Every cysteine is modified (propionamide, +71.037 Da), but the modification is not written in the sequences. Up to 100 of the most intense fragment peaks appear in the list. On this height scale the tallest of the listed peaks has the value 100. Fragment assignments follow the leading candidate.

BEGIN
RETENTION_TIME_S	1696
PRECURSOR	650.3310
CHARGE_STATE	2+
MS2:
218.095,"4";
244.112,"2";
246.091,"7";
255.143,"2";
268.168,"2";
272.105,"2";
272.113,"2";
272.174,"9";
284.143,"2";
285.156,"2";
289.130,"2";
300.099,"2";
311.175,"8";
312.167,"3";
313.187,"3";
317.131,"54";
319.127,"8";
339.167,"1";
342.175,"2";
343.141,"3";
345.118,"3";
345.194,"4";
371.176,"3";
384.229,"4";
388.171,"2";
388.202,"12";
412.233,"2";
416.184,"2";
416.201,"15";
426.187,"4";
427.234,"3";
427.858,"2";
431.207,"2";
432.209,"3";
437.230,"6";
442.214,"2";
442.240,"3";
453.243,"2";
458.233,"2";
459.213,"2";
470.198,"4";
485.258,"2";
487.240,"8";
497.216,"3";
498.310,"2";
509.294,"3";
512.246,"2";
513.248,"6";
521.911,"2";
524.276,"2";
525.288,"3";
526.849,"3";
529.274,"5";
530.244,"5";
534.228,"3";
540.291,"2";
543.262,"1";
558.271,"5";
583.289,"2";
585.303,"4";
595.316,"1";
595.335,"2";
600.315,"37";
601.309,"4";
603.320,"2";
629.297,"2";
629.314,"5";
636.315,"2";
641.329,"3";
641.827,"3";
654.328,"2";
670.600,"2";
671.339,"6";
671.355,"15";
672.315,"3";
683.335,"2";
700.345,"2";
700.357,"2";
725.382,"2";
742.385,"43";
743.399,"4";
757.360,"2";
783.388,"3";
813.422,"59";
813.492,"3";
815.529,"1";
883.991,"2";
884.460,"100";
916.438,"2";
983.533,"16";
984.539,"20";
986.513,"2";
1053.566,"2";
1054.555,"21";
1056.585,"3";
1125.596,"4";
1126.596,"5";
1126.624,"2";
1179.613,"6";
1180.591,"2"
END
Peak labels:
272.174 → y2
458.233 → y4
529.274 → y5
600.315 → y6
671.355 → y7
742.385 → y8
813.422 → y9
884.460 → y10
983.533 → y11
1054.555 → y12
1125.596 → y13
246.091 → b2
317.131 → b3
416.201 → b4
487.240 → b5
558.271 → b6
629.314 → b7
700.345 → b8
255.143 → y2-NH3
512.246 → y5-NH3
583.289 → y6-NH3
654.328 → y7-NH3
218.095 → a2
289.130 → a3
388.202 → a4
641.329 → p-H2O(2+)
285.156 → internal AAAA
313.187 → internal AAVA
641.827 → p-H2O(2+)+i
1126.596 → y13+i
Top hit: CAAVAAAAAAGEPR
Certainty: secure, 99%
Modified residues: only the fixed ones; Calculated mass: 1298.6401 Da; Mass error: +5.6 ppm; Cleavages seen: 11 of 13; Order not fixed by the main ion series: G11-E12, P13-R14

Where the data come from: The origin of the sample is Homo sapiens. The sample: material: cerebral cortex; clinical group: chronic traumatic encephalopathy; extract: sarkosyl-insoluble fraction. The digesting enzyme was trypsin. Acquisition was done on timsTOF Pro.